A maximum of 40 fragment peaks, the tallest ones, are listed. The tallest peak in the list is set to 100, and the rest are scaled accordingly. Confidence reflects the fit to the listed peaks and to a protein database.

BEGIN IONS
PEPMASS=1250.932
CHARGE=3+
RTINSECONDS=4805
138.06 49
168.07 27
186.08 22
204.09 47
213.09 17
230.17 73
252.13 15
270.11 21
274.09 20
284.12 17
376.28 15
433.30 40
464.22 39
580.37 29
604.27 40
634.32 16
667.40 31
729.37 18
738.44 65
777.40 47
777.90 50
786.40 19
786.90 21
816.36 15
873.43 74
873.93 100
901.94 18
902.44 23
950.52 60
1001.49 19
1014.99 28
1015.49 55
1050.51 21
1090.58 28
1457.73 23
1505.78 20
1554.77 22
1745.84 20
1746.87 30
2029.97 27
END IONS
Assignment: [+229.1629]-SSTEARPGTSTAGTPDGPEAPPGPDAS[+79.9663]PDASFGK[+229.1629] 0.90
Mods: a TMT 6/10/11-plex tag on the N-terminus, phosphorylation on S27 and a TMT 6/10/11-plex tag on K34; Share of listed intensity explained: 67%; Precursor neutral mass: 3749.774 Da; Order not fixed by the main ion series: S1-E4, A5-D16, P18-E19, P21-S27, P28-D29
Assignments: 230.17 = intact tag, 252.13 = PPG internal, 270.11 = PDG internal, 284.12 = GPE internal, 376.28 = y(1), 433.30 = y(2), 464.22 = PPGPD internal, 580.37 = y(3), 634.32 = b(4), 667.40 = y(4), 738.44 = y(5), 777.40 = y(14)-H3PO4++, 777.90 = y(14)-H3PO4++ iso1, 873.43 = b(16)++, 873.93 = b(16)++ iso1, 901.94 = b(17)++, 902.44 = b(17)++ iso1, 950.52 = y(7), 1014.99 = b(19)++, 1015.49 = b(19)++ iso1, 1050.51 = b(20)++, 1090.58 = y(9)-H3PO4, 1745.84 = b(16)

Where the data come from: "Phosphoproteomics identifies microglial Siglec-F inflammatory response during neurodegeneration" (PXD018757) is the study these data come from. The specimen is from Mus musculus. Sample conditions: method: TMT labelled, phosphopeptide enrichment, LC-MS/MS. The peptides come from proteins digested with trypsin. The spectra were recorded with HCD fragmentation.